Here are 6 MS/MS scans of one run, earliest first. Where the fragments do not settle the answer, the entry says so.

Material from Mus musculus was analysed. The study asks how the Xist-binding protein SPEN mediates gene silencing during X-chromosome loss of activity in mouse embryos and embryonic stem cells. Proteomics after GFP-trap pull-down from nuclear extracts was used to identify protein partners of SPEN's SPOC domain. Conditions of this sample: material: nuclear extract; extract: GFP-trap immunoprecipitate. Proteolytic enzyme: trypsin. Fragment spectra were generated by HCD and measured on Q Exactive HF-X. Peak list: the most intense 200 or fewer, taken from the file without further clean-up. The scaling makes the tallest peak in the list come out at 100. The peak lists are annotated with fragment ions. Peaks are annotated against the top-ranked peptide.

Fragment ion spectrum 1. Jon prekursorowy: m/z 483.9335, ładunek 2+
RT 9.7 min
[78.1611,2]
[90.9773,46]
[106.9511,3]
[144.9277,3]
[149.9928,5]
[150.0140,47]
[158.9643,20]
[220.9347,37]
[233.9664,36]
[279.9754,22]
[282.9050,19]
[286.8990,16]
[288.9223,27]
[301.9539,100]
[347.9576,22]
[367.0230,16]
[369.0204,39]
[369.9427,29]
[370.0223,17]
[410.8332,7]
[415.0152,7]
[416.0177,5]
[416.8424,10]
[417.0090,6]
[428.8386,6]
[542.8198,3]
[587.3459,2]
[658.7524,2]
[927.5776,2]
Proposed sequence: unassigned

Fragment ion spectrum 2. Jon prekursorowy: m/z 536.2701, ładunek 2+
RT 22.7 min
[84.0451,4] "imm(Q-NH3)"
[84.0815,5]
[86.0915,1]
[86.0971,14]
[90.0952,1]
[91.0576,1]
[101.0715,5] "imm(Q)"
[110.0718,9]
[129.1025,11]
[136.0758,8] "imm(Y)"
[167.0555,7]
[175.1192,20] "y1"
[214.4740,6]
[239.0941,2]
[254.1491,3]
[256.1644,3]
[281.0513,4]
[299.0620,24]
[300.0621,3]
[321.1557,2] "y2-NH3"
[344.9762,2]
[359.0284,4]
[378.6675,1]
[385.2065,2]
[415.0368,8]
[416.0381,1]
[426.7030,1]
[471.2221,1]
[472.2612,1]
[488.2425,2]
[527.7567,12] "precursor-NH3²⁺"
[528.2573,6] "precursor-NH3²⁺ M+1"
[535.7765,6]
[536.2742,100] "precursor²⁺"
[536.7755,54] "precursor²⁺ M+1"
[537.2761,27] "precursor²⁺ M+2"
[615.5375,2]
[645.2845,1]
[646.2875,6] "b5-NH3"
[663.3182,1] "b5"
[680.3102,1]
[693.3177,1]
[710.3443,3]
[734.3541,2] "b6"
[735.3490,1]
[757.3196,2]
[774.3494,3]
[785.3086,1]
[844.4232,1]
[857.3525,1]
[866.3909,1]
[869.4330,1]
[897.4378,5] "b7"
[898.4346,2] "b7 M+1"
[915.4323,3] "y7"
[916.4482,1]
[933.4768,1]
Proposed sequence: RTNYQAYR (toss-up, 50%)

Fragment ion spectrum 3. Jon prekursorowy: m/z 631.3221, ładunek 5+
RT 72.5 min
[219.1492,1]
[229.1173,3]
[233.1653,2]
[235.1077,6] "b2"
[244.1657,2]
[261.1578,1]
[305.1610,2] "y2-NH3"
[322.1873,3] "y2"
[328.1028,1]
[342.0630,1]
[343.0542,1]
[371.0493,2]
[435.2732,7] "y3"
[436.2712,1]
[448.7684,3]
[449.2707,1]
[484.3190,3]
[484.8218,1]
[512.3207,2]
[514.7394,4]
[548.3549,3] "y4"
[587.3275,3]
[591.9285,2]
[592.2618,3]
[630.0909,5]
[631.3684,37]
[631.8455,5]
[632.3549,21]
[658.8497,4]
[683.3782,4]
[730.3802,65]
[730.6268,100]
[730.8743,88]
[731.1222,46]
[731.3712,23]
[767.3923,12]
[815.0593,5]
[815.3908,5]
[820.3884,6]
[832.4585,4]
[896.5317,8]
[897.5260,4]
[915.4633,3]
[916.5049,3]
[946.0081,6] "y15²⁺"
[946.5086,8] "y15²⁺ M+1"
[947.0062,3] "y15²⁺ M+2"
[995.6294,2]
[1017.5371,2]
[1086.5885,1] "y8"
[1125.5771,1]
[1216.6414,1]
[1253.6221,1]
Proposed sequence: SFGTEDRPTDRPIPPRDEVFEYIIFR (toss-up, 60%)

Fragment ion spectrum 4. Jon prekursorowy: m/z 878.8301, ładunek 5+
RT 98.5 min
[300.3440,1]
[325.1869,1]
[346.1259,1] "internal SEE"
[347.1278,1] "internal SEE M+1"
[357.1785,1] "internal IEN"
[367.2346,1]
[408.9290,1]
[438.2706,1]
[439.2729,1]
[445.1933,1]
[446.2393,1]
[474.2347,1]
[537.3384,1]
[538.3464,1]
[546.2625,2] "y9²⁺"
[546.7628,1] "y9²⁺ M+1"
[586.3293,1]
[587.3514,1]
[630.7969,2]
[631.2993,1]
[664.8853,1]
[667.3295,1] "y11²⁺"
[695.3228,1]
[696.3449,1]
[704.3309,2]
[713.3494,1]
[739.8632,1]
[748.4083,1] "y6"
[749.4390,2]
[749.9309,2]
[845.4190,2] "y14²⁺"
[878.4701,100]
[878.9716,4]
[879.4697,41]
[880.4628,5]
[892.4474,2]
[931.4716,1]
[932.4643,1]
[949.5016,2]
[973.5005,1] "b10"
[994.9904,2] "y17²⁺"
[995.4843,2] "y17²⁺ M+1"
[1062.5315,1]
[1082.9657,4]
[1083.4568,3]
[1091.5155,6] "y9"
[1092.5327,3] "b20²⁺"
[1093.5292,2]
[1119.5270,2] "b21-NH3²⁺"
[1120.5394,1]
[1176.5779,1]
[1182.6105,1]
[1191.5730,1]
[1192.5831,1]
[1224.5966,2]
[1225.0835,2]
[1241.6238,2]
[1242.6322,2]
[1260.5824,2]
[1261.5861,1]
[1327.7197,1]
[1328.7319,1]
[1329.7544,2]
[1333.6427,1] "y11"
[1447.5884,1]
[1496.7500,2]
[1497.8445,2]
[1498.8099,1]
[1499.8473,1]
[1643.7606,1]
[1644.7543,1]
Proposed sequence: VFVGGLSPDTSEEQIKEYFGAFGEIENIELPMDTKTNER (toss-up, 60%)

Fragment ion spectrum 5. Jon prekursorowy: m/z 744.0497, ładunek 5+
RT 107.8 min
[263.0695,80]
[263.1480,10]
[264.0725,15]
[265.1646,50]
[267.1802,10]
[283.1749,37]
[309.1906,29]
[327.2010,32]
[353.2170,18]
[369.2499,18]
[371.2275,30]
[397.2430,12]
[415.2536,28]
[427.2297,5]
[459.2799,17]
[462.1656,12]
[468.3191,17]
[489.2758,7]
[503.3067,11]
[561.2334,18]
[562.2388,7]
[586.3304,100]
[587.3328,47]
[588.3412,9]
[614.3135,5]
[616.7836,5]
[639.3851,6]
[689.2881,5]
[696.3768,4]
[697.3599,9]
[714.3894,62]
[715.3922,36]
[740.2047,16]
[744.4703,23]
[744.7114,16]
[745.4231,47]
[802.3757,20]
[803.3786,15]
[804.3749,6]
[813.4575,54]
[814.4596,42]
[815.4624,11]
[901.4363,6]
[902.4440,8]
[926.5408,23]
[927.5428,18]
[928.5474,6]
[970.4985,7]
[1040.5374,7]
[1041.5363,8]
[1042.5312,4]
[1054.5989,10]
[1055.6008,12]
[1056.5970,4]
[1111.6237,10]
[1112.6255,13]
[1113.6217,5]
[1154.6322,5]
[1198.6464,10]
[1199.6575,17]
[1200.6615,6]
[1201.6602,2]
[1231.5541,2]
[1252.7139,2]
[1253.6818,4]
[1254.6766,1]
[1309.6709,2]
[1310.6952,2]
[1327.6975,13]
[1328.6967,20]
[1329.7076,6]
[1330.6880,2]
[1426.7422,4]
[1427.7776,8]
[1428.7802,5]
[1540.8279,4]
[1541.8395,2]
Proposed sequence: no reliable match

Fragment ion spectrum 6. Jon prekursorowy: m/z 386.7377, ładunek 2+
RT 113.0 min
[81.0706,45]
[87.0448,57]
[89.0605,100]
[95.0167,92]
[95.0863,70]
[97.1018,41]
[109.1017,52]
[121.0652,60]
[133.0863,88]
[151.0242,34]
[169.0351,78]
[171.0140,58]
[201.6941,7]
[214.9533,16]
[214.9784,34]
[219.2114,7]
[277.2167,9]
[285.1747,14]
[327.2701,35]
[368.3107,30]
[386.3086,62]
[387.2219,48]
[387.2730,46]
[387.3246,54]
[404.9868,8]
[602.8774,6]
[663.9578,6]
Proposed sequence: none found